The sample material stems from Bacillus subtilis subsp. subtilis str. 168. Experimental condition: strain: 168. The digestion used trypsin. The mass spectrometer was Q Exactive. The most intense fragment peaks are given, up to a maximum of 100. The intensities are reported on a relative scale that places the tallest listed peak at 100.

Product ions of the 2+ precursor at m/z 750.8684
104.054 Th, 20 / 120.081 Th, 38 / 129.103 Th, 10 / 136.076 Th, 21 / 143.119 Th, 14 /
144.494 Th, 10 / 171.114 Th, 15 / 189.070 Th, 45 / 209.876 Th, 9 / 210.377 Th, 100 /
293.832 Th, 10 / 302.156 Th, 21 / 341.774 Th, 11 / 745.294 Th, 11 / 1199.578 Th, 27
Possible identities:
- MGIEFEYLELEK, probability 0.60
Measured neutral mass: 1499.722 Da
Annotated peaks: 104.054 (M immonium), 120.081 (F immonium), 129.103 (y1-H2O), 136.076 (Y immonium), 143.119 (int GI-CO), 171.114 (int GI), 189.070 (b2), 302.156 (b3), 1199.578 (y9)